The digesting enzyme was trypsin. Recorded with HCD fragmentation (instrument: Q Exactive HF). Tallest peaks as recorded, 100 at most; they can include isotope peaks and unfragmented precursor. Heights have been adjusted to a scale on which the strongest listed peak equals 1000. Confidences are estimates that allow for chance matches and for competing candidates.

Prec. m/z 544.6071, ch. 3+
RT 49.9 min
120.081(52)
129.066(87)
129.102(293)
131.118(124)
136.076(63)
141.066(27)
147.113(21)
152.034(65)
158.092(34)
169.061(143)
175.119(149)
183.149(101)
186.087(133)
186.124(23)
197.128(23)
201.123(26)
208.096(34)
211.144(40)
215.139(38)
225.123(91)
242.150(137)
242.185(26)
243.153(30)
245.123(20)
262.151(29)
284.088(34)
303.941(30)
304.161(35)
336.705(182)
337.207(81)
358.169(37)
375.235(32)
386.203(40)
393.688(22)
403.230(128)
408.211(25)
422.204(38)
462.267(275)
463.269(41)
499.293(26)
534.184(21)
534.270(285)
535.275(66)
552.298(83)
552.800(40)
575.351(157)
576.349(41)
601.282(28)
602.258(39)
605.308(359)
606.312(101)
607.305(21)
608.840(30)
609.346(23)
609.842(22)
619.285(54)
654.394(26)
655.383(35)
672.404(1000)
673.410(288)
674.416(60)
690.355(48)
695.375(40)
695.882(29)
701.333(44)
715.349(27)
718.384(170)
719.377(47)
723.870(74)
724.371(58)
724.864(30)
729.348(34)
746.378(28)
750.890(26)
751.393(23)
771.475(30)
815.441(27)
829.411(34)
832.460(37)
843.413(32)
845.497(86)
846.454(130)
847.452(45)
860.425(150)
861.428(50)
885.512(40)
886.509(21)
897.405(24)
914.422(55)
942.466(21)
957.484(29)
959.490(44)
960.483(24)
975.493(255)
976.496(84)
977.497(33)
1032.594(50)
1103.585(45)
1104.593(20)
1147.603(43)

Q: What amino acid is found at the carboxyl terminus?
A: Arginine (R)

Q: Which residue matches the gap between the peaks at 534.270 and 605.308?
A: Delta = 71.038; match: alanine (A) (residue mass 71.037).

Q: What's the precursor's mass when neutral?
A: 1630.799 Da. Working: subtract the proton mass 1.00728 from the m/z, then multiply by 3.

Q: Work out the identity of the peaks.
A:
a2: 158.092
b2-NH3: 169.061
y1: 175.119
b2: 186.087
b3-NH3: 284.088
y2: 304.161
y3-NH3: 386.203
b7++: 393.688
y3: 403.230
y4: 534.270
y4 13C: 535.275
y9++: 552.298
y9++ 13C: 552.800
y5: 605.308
y5 13C: 606.312
y10++: 608.840
y10++ 13C: 609.346
y10++ 13C2: 609.842
y12-NH3++: 715.349
y12++: 723.870
y12++ 13C: 724.371
b13++: 729.348
y7: 846.454
y7 13C: 847.452
b8: 914.422
y8-H2O: 957.484
y8: 975.493
y8 13C: 976.496
y8 13C2: 977.497
y9: 1103.585
y9 13C: 1104.593

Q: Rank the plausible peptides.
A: GQDDLKEQLAMVER
How sure: 0.99
Probably mixed in: LQGGKDFNVPLSISR/3 at m/z 544.30, with b2 242.150, y2 262.151, y3 375.235, y4 462.267, y5 575.351, y6 672.404, y7 771.475, b8 860.425, y8 885.512, b9 959.490, y10 1147.603